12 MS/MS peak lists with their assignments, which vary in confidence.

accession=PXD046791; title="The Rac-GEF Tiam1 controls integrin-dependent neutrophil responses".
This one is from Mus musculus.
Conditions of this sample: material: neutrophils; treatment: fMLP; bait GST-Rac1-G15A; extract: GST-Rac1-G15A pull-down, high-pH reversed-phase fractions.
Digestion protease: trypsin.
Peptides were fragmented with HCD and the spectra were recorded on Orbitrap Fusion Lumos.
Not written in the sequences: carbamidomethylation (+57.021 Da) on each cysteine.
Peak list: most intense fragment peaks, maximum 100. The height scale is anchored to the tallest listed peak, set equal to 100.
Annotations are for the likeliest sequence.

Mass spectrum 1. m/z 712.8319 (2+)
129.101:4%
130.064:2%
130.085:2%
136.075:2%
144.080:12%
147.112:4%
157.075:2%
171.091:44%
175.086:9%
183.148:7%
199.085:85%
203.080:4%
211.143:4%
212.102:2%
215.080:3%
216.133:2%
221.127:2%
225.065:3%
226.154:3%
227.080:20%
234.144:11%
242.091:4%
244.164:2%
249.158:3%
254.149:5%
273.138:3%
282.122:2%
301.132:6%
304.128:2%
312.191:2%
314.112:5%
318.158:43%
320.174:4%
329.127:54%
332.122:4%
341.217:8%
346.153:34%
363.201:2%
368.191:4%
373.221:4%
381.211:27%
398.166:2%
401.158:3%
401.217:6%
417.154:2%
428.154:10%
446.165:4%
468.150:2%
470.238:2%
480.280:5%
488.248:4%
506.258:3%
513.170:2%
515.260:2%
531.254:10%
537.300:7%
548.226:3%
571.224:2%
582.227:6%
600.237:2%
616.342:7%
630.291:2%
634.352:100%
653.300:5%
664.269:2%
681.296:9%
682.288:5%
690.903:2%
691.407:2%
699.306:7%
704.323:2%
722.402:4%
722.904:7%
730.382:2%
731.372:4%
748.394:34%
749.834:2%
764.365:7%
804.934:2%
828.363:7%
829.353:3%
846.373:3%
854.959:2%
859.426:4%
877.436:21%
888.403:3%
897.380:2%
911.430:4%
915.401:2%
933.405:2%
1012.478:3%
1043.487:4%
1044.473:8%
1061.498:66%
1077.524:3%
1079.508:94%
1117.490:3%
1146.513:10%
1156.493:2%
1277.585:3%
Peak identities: 147.112 y1+ +K; 234.144 y2+ +S; 381.211 y3+ +F; 480.280 y4+ +V; 537.300 y5+ +G; 634.352 y6+ +P; 748.394 y7+ +N; 877.436 y8+ +E; 548.226 b3+ +(fo)-FWW; 129.101 y1-H2O+; 130.085 y1-NH3+; 216.133 y2-H2O+; 363.201 y3-H2O+; 616.342 y6-H2O+; 730.382 y7-H2O+; 731.372 y7-NH3+; 859.426 y8-H2O+; 704.323 precursor-NH3++; 254.149 PGV internal; 368.191 NPGV internal; 398.166 ENPG internal; 401.217 PGVF internal; 488.248 PGVFS internal
Top hit: (fo)-FWWENPGVFSK
Posterior probability: 80%

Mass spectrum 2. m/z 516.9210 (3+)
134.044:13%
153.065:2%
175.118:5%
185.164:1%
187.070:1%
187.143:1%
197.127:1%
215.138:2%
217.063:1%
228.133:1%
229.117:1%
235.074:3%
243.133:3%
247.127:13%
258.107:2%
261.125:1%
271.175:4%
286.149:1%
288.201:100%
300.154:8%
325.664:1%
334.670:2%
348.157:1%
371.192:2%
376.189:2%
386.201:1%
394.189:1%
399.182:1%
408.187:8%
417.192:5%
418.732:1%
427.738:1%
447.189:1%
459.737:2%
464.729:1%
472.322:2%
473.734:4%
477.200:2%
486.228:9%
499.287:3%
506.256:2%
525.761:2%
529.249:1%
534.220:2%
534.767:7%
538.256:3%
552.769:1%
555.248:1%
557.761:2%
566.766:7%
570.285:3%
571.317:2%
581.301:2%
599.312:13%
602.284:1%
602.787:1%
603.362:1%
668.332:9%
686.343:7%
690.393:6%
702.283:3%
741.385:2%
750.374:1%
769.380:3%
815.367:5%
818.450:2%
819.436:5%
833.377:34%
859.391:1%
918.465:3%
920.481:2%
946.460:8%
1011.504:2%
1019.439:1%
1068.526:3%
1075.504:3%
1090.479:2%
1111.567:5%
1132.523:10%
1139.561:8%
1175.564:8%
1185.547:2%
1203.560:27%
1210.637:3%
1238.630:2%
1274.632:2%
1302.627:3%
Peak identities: 134.044 y1+ +D; 247.127 y2+ +L; 286.149 b2+ +ER; 486.228 b4+ +AE; 599.312 b5+ +I; 686.343 b6+ +S; 833.377 b7+ +M(ox); 417.192 b7++; 946.460 b8+ +L; 473.734 b8++; 1075.504 b9+ +E; 538.256 b9++; 1132.523 b10+ +G; 566.766 b10++; 1203.560 b11+ +A; 602.284 b11++; 1302.627 b12+ +V; 229.117 y2-H2O+; 581.301 b5-H2O+; 668.332 b6-H2O+; 334.670 b6-H2O++; 769.380 b7-CH4SO+; 815.367 b7-H2O+; 408.187 b7-H2O++; 464.729 b8-H2O++; 1011.504 b9-CH4SO+; 529.249 b9-H2O++; 1068.526 b10-CH4SO+; 557.761 b10-H2O++; 1139.561 b11-CH4SO+; 1185.547 b11-H2O+; 1238.630 b12-CH4SO+; 571.317 a5+; 918.465 a8+; 1175.564 a11+; 1274.632 a12+; 187.070 EG internal; 215.138 EI-CO internal; 217.063 SM(ox)-H2O internal; 228.133 GAV internal; 235.074 SM(ox) internal; 243.133 EI internal; 258.107 EGA internal; 261.125 M(ox)L internal; 300.154 LEG internal; 348.157 ISM(ox) internal; 371.192 LEGA internal; 447.189 M(ox)LEG internal; 477.200 EISM(ox) internal; 602.787 b11++ isotope
Top hit: ERAEISM(ox)LEGAVLD
Posterior probability: 99%
Bonds covered: 11 of 13; Protein match: Glutathione S-transferase class-mu 26 kDa isozyme (P08515); Species: Schistosoma japonicum; Cleavage: one end was not made by the enzyme; Residues whose order the peaks leave open: E1-R2, A3-E4

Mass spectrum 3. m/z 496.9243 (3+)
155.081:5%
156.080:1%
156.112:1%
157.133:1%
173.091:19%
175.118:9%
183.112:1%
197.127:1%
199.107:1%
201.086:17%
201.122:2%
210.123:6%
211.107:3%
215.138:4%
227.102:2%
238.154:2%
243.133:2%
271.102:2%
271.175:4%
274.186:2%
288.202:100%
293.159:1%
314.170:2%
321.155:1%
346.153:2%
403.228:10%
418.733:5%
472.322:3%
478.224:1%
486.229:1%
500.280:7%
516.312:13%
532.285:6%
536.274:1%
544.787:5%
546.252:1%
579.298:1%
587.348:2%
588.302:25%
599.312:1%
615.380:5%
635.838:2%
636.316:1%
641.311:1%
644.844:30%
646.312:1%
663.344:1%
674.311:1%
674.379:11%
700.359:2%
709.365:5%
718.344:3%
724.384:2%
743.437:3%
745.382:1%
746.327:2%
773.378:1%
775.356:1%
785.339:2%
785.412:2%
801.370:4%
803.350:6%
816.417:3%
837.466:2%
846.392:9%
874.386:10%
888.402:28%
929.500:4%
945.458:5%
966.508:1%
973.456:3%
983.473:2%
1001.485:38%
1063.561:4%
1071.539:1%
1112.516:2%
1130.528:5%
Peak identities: 175.118 y1+ +R; 288.202 y2+ +I; 403.228 y3+ +D; 516.312 y4+ +L; 587.348 y5+ +A; 544.787 y10++; 588.302 y11++ +S; 644.844 y12++ +I; 709.365 y13++ +E; 201.086 b2+ +AE; 314.170 b3+ +I; 973.456 b10+; 271.175 y2-NH3+; 1071.539 y10-NH3+; 536.274 y10-NH3++; 579.298 y11-H2O++; 635.838 y12-H2O++; 700.359 y13-H2O++; 173.091 a2+; 183.112 IS-H2O internal; 201.122 IS internal; 215.138 EI-CO internal; 243.133 EI internal
Top hit: AEISMLEGAALDIR
Posterior probability: 75%

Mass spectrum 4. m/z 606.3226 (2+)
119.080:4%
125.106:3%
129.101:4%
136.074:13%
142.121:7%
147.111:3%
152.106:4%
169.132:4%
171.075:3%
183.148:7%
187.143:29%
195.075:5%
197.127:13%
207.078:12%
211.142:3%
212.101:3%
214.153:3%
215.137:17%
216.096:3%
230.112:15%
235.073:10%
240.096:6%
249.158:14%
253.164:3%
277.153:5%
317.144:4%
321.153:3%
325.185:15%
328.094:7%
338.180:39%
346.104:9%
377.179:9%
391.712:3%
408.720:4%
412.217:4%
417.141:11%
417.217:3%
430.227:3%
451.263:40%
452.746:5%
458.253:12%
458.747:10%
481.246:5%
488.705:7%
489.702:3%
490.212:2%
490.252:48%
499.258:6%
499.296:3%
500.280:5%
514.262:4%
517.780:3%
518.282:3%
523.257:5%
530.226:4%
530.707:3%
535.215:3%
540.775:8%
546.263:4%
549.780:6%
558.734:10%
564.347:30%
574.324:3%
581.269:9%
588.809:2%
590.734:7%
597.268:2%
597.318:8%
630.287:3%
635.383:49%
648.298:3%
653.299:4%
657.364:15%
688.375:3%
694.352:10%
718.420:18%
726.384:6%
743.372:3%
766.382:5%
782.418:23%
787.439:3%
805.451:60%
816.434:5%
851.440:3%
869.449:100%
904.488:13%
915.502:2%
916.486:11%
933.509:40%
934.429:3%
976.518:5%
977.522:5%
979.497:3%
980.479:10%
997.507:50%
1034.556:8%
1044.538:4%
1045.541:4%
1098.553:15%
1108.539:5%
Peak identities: 338.180 y2+ +RY; 451.263 y3+ +I; 564.347 y4+ +I; 635.383 y5+ +A; 782.418 y6+ +M(ox); 391.712 y6++; 869.449 y7+ +S; 997.507 y8+ +Q; 499.258 y8++; 1098.553 y9+ +T; 549.780 y9++; 215.137 b2+ +LT; 430.227 b4+ +QS; 648.298 b6+ +M(ox)A; 321.153 y2-NH3+; 718.420 y6-CH4SO+; 805.451 y7-CH4SO+; 851.440 y7-H2O+; 933.509 y8-CH4SO+; 979.497 y8-H2O+; 980.479 y8-NH3+; 490.252 y8-H2O++; 1034.556 y9-CH4SO+; 517.780 y9-CH4SO++; 540.775 y9-H2O++; 197.127 b2-H2O+; 325.185 b3-H2O+; 412.217 b4-H2O+; 630.287 b6-H2O+; 743.372 b7-H2O+; 187.143 a2+; 574.324 precursor-CH4SO++; 597.318 precursor-H2O++; 207.078 SM(ox)-CO internal; 212.101 TQ-H2O internal; 216.096 QS internal; 230.112 TQ internal; 235.073 SM(ox) internal; 317.144 TQS internal; 136.074 imm. Y; 518.282 y9-CH4SO++ isotope
Top hit: LTQSM(ox)AIIRY
Posterior probability: 99%
Bonds covered: 8 of 9; Protein match: Glutathione S-transferase class-mu 26 kDa isozyme (P08515); Species: Schistosoma japonicum; Cleavage: one end was not made by the enzyme; Residues whose order the peaks leave open: R9-Y10

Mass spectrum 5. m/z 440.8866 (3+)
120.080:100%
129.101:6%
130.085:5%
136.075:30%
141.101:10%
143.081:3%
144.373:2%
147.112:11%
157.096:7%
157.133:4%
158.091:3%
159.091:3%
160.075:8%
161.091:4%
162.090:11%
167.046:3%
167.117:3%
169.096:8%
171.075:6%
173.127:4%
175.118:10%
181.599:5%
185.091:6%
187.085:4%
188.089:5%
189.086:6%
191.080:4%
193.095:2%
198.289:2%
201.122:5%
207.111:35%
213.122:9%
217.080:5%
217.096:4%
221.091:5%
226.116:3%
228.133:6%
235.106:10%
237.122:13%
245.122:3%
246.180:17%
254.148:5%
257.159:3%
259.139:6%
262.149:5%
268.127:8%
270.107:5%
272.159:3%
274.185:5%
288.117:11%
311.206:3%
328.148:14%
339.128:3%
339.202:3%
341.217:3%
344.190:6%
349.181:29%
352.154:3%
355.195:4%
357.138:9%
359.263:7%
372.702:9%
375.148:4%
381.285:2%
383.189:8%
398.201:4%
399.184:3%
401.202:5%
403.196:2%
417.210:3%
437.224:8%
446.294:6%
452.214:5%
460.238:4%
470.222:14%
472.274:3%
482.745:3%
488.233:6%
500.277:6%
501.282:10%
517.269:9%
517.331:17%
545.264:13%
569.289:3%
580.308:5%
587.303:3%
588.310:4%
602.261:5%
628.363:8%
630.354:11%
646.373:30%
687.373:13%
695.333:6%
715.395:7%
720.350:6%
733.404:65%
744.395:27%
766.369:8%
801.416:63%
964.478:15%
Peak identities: 175.118 y1+ +R; 262.149 y2+ +S; 349.181 y3+ +S; 517.269 y5+ +S(-h2o)V; 259.139 y5++; 630.354 y6+ +L; 687.373 y7+ +G; 344.190 y7++; 744.395 y8+ +G; 372.702 y8++; 801.416 y9+ +G; 964.478 y10+ +Y; 482.745 y10++; 417.210 y13+++ +PST; 169.096 b2+ +AP; 158.091 y1-NH3+; 245.122 y2-NH3+; 141.101 a2+; 228.133 a3+; 339.202 GLS(-h2o)V internal; 136.075 imm. Y
Top hit: APSTYGGGLS(-h2o)VSSR
Posterior probability: 85%
Bonds covered: 11 of 13; Protein match: Keratin, type I cytoskeletal 16 (KRT16, P08779); Species: Homo sapiens; Residues whose order the peaks leave open: S3-T4, S10-V11

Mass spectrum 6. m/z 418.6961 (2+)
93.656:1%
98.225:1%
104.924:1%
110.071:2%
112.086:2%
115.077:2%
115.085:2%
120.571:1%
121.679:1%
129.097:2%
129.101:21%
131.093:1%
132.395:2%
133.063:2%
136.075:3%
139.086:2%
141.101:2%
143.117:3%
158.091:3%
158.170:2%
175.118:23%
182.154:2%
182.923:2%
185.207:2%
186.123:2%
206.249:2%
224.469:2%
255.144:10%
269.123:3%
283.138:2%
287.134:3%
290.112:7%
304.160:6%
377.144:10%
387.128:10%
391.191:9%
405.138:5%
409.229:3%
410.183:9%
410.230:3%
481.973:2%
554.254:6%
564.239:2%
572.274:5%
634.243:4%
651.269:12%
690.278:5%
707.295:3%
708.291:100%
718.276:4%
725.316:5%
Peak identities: 175.118 y1+ +R; 304.160 y2+ +E; 391.191 y3+ +S; 554.254 y4+ +Y; 651.269 y5+ +N(-nh3); 708.291 y6+ +G; 186.123 b2+ +KG; 283.138 b3+ +N(-nh3); 158.091 y1-NH3+; 287.134 y2-NH3+; 634.243 y5-NH3+; 690.278 y6-H2O+; 255.144 a3+; 410.183 precursor-NH3++; 405.138 GN(-nh3)YS internal; 112.086 imm. R-NH3; 136.075 imm. Y
Top hit: KGN(-nh3)YSER
Posterior probability: 75%

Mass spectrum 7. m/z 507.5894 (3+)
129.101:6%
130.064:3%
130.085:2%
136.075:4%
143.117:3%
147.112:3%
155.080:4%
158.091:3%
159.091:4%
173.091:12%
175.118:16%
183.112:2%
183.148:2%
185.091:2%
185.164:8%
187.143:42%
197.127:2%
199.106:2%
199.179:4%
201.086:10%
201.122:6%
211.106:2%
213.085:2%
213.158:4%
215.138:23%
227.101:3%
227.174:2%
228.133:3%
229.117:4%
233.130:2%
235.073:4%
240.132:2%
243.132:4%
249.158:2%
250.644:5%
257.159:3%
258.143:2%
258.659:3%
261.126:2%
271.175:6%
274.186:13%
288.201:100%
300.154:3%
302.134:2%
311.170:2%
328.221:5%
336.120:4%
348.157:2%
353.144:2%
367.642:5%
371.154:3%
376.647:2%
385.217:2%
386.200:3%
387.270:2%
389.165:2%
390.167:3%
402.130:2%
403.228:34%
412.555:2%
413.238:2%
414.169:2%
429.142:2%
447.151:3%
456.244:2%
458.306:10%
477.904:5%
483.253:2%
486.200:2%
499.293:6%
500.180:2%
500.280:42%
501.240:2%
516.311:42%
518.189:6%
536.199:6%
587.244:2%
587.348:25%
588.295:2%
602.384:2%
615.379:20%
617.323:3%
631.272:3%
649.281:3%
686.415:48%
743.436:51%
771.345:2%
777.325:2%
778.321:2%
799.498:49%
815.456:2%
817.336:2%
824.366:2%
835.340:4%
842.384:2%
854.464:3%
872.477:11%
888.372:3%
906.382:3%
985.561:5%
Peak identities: 175.118 y1+ +R; 288.201 y2+ +I; 403.228 y3+ +D; 516.311 y4+ +L; 258.659 y4++; 615.379 y5+ +V; 686.415 y6+ +A; 743.436 y7+ +G; 872.477 y8+ +E; 985.561 y9+ +L; 201.086 b2+ +AE; 302.134 b3+ +T; 389.165 b4+ +S; 536.199 b5+ +M(ox); 649.281 b6+ +L; 778.321 b7+ +E; 835.340 b8+ +G; 906.382 b9+ +A; 158.091 y1-NH3+; 271.175 y2-NH3+; 385.217 y3-H2O+; 386.200 y3-NH3+; 854.464 y8-H2O+; 371.154 b4-H2O+; 518.189 b5-H2O+; 631.272 b6-H2O+; 771.345 b8-CH4SO+; 817.336 b8-H2O+; 842.384 b9-CH4SO+; 888.372 b9-H2O+; 173.091 a2+; 185.164 VL-CO internal; 201.122 LD-CO internal; 213.158 VL internal; 215.138 LE-CO internal; 228.133 GAV internal; 229.117 LD internal; 233.130 M(ox)L-CO internal; 235.073 SM(ox) internal; 243.132 LE internal; 261.126 M(ox)L internal; 300.154 LEG internal; 336.120 TSM(ox) internal; 348.157 SM(ox)L internal; 390.167 M(ox)LE internal
Top hit: AETSM(ox)LEGAVLDIR
Posterior probability: 75%

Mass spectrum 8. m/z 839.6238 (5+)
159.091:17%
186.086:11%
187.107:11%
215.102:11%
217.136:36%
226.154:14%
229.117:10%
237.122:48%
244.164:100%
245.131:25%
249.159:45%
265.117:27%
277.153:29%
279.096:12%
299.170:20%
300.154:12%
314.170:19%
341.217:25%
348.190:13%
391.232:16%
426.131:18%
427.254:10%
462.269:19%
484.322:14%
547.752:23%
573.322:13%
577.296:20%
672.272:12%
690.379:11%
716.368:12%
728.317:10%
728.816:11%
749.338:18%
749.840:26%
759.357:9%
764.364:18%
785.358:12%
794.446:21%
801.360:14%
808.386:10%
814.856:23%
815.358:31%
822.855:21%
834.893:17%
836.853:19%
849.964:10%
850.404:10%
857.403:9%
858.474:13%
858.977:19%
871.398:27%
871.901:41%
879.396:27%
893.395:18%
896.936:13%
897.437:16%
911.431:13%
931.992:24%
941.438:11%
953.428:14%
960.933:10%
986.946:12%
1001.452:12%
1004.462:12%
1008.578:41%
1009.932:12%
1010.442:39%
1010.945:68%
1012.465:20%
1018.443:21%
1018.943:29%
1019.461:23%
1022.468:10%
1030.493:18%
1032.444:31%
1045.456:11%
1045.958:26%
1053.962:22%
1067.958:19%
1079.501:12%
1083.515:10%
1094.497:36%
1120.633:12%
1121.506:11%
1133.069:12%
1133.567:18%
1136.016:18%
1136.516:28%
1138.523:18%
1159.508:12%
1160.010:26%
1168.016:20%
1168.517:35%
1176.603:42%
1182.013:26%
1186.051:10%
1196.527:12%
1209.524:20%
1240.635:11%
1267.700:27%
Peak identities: 244.164 y2+ +PK; 1176.603 y10+; 794.446 y14++; 858.474 y15++ +Q; 931.992 y16++ +M(ox); 1133.069 y19++ +DTW; 245.131 b2+ +ML; 808.386 b14++; 226.154 y2-H2O+; 849.964 y15-NH3++; 217.136 a2+; 159.091 imm. W; 858.977 y15++ isotope; 1133.567 y19++ isotope
Top hit: MLLADQGQSWKEEVVTIDTWM(ox)QGLLKPTCLYGQLPK at M+1
Posterior probability: 85%
Bonds covered: 8 of 35; Residues whose order the peaks leave open: M1-L2, L3-V14, V15-I17, D18-W20, G23-K26, P27-L34, P35-K36

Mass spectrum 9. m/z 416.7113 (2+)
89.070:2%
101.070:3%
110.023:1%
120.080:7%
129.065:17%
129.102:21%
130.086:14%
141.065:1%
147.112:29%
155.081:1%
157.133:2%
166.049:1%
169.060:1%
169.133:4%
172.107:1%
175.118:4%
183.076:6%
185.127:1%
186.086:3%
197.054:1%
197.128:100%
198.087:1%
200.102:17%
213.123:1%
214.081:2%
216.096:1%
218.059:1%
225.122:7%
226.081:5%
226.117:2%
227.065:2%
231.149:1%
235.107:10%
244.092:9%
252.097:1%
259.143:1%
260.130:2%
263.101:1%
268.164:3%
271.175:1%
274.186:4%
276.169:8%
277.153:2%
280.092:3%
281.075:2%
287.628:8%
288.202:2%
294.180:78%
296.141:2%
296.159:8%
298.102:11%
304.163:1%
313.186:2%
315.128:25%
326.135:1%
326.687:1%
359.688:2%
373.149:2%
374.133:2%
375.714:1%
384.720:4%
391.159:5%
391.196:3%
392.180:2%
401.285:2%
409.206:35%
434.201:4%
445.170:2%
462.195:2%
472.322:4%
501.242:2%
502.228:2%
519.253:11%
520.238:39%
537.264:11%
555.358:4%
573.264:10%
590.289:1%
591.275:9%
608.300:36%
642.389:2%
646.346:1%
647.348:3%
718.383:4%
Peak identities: 147.112 y1+ +K; 294.180 y2+ +F; 409.206 y3+ +D; 537.264 y4+ +Q; 608.300 y5+ +A; 225.122 b2+ +(pyro)-EI; 296.159 b3+ +A; 129.102 y1-H2O+; 130.086 y1-NH3+; 276.169 y2-H2O+; 277.153 y2-NH3+; 391.196 y3-H2O+; 392.180 y3-NH3+; 519.253 y4-H2O+; 520.238 y4-NH3+; 260.130 y4-H2O++; 590.289 y5-H2O+; 591.275 y5-NH3+; 296.141 y5-NH3++; 197.128 a2+; 268.164 a3+; 157.133 IA-CO internal; 172.107 AQ-CO internal; 185.127 IA internal; 200.102 AQ internal; 216.096 QD-CO internal; 235.107 DF-CO internal; 244.092 QD internal; 263.101 DF internal; 313.186 IAQ internal; 315.128 AQD internal; 391.159 QDF internal; 462.195 AQDF internal; 101.070 imm. Q; 120.080 imm. F
Top hit: (pyro)-EIAQDFK
Posterior probability: 75%

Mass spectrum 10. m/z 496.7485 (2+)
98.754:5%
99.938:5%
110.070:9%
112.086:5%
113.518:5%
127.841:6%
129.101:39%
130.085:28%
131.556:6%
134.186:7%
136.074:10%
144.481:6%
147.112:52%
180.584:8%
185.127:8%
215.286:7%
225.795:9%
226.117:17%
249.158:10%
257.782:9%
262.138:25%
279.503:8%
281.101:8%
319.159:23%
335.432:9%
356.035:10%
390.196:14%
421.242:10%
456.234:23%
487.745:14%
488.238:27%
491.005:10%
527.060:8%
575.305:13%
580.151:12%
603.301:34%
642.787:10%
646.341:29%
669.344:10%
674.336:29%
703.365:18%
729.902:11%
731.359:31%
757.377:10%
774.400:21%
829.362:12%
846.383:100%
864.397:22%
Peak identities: 147.112 y1+ +K; 262.138 y2+ +D; 319.159 y3+ +G; 390.196 y4+ +A; 456.234 b3+ +RPW(ox); 603.301 b4+ +F; 674.336 b5+ +A; 731.359 b6+ +G; 846.383 b7+ +D; 129.101 y1-H2O+; 130.085 y1-NH3+; 829.362 b7-NH3+; 575.305 a4+; 646.341 a5+; 703.365 a6+; 487.745 precursor-H2O++; 488.238 precursor-NH3++; 112.086 imm. R-NH3
Top hit: RPW(ox)FAGDK
Posterior probability: 60%
Alternatives: RP(ox)WFAGDK (confidence 15%)
These differ only in where the modification sits.

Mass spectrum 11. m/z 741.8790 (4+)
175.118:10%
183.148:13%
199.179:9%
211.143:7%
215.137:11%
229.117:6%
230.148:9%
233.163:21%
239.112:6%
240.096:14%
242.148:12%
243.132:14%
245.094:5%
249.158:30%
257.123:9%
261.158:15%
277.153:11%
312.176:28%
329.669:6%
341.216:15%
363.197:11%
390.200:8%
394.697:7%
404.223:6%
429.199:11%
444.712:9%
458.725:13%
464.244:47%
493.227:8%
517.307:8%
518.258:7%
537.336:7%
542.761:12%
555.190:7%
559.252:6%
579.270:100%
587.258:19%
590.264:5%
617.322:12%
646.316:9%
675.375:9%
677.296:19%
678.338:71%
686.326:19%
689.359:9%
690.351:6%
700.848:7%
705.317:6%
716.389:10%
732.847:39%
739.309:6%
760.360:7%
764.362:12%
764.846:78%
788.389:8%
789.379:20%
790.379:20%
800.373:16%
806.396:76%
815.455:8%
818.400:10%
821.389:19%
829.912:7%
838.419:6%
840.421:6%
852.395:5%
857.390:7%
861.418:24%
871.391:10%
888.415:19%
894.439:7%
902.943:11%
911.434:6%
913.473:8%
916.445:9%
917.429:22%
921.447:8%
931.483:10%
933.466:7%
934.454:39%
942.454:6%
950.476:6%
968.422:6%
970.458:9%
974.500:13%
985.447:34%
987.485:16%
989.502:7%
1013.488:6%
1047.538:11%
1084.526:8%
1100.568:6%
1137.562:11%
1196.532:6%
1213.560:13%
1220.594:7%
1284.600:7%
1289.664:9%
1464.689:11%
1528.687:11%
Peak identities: 175.118 y1+ +R; 363.197 y3+ +ST; 464.244 y4+ +T; 579.270 y5+ +D; 678.338 y6+ +V; 806.396 y7+ +Q; 934.454 y8+ +Q; 1047.538 y9+ +L; 1289.664 y11+ +EL; 989.502 y16++; 261.158 b2+ +FL; 390.200 b3+ +E; 518.258 b4+ +Q; 646.316 b5+ +Q; 760.360 b6+ +N; 888.415 b7+ +Q; 987.485 b8+ +V; 1100.568 b9+ +L; 838.419 b13++; 902.943 b14++ +E; 788.389 y7-H2O+; 394.697 y7-H2O++; 916.445 y8-H2O+; 917.429 y8-NH3+; 458.725 y8-H2O++; 871.391 b7-NH3+; 970.458 b8-NH3+; 829.912 b13-NH3++; 950.476 b15-H2O++; 233.163 a2+; 215.137 LE-CO internal; 230.148 TK internal; 242.148 LQ internal; 243.132 LE internal; 257.123 QQ internal; 341.216 QVL internal
Top hit: FLEQQNQVLQTKW(diox)ELLQQVDTSTR
Posterior probability: 80%

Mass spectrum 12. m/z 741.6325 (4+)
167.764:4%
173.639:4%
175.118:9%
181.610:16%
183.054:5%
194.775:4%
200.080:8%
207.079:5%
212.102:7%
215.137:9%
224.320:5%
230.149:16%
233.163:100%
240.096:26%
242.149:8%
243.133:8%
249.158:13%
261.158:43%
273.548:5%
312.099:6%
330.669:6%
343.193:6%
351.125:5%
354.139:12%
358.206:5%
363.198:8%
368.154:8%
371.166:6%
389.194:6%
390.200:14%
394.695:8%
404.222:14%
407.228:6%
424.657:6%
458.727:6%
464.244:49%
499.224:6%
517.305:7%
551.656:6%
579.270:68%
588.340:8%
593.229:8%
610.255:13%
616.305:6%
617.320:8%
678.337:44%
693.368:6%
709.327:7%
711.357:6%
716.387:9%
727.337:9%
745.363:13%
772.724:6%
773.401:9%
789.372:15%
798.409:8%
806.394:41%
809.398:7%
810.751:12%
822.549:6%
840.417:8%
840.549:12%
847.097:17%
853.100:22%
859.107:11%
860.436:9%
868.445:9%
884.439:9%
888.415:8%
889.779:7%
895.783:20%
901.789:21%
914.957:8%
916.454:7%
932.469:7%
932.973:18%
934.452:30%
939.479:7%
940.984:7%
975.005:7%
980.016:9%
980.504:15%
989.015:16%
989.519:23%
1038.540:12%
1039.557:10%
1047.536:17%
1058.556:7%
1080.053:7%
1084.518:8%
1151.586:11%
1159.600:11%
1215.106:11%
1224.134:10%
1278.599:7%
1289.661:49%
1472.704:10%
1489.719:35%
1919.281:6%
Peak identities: 175.118 y1+ +R; 363.198 y3+ +ST; 464.244 y4+ +T; 868.445 y14++; 932.469 y15++ +Q; 989.015 y16++ +L; 1038.540 y17++ +V; 1159.600 y19++ +NQ; 773.401 y19+++; 901.789 y22+++ +EQQ; 939.479 y23+++ +L; 261.158 b2+ +FL; 390.200 b3+ +E; 888.415 b7+; 1080.053 b17++; 330.669 y6-NH3++; 394.695 y7-NH3++; 458.727 y8-NH3++; 1489.719 y12-NH3+; 745.363 y12-NH3++; 980.016 y16-H2O++; 980.504 y16-NH3++; 1215.106 y20-NH3++; 233.163 a2+; 343.193 LQT internal; 358.206 QTK internal; 371.166 QQN internal; 499.224 QQNQ internal; 989.519 y16++ isotope
Top hit: FLEQQNQVLQTKW(diox)ELLQQVNTSTR
Posterior probability: 80%